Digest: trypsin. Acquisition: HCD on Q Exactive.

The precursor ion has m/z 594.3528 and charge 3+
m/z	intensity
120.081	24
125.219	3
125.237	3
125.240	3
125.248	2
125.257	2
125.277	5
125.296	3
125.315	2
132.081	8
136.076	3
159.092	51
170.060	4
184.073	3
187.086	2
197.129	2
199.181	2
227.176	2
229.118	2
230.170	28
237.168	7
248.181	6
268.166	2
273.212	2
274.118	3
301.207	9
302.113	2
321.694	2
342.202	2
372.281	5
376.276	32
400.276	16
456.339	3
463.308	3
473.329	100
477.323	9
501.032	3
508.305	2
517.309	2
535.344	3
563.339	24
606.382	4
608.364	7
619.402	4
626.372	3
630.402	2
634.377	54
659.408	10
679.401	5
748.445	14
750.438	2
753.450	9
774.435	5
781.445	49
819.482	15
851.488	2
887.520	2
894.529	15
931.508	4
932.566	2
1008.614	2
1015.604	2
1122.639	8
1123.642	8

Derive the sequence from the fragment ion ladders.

Precursor at m/z 594.3528 and 3+, hence neutral mass 1780.037 Da.

We read the y series from the C-terminus, starting from water plus a proton (19.018):
y1 376.276: +357.258 = K(+229.16)
y2 473.329: +97.053 = P
y3 659.408: +186.079 = W
y4 774.435: +115.027 = D
y5 887.520: +113.085 = L/I
How far from the last y ion to MH+? 893.52 = residues left unassigned

The b-ion series, read from the N-terminus, with a start of 1.007 (one proton):
b1 301.207: +300.200 = A with the terminal +229.16
b2 400.276: +99.069 = V
b3 563.339: +163.063 = Y
b4 634.377: +71.038 = A
b5 781.445: +147.068 = F
b6 894.529: +113.084 = L/I
b8 1122.639: +228.110 = a gap that fits D + L/I, or E + V, or M + P (order open)
The whole peptide (MH+ - H2O) lies 640.39 above the last b ion, matching residues left unassigned

The matched sequence, [+229.1629]-AVYAFLLDWPK[+229.1629], has a theoretical mass of 1780.033 Da. These steps cannot tell L from I.

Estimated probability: 0.99
Ions assigned:
immonium F	120.081
immonium Y	136.076
immonium W	159.092
int. LL-CO	199.181
int. LL	227.176
int. LD	229.118
cleaved tag	230.170
y2++	237.168
a1	273.212
int. DW-CO	274.118
b1	301.207
int. DW	302.113
y3-NH3++	321.694
int. LLD	342.202
a2	372.281
y1	376.276
b2	400.276
y2	473.329
a3	535.344
b3	563.339
a4	606.382
b4	634.377
y3	659.408
a5	753.450
y4	774.435
b5	781.445
y5	887.520
b6	894.529
b8	1122.639
b8 isotope	1123.642